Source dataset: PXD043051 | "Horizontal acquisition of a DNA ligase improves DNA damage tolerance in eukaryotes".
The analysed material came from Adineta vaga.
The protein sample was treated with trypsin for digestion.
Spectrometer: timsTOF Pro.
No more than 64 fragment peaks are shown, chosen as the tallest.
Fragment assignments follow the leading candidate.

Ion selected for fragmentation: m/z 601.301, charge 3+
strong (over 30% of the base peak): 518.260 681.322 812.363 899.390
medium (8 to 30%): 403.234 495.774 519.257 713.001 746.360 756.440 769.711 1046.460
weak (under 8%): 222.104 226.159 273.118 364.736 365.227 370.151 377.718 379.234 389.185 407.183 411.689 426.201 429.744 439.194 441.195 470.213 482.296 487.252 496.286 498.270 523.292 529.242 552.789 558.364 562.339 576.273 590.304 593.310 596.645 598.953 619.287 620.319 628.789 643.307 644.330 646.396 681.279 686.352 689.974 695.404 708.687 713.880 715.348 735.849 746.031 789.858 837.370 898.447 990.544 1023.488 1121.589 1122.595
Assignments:
273.118 → y_2-NH3
403.234 → y_3
441.195 → y_7-H2O++
482.296 → b_4-NH3
487.252 → b_8-NH3++
495.774 → b_8++
518.260 → y_4
552.789 → b_9-NH3++
681.322 → y_5
756.440 → b_6
812.363 → y_6
899.390 → y_7
990.544 → b_8
1046.460 → y_8
1121.589 → b_9
Rank 1: KKLEWAFSMYDIDR
Est. probability: 90%
Chemical formula: C83H124N20O23S; Calculated monoisotopic mass: 1800.8869 Da; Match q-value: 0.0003; Measured neutral mass: 1800.881 Da